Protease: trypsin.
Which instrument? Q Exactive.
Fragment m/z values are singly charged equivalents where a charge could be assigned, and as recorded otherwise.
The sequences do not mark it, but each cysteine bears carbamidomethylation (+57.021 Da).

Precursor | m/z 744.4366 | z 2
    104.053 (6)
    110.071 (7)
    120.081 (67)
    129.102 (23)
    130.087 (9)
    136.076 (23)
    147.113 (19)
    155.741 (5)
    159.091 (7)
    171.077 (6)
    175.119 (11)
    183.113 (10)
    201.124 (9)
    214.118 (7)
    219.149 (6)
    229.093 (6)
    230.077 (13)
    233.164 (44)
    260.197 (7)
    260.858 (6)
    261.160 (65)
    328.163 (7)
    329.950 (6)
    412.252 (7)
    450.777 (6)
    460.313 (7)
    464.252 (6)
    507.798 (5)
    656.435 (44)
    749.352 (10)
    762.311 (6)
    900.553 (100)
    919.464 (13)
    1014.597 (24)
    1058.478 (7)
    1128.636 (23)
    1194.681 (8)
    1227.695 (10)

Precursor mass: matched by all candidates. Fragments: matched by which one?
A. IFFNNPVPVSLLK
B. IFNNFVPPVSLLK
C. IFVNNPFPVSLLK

The peptide is IFVNNPFPVSLLK (C).

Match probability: 99%
Annotation:
900.553  y8
120.081  imm(F)
261.160  b2
233.164  a2
656.435  y6
1014.597  y9
1128.636  y10
129.102  y1-H2O
147.113  y1
1227.695  y11
183.113  internal SL-H2O
201.124  internal SL
130.087  y1-NH3
328.163  internal VNN
460.313  y4
260.197  y2
214.118  internal VN
450.777  y8^2
229.093  internal NN
507.798  y9^2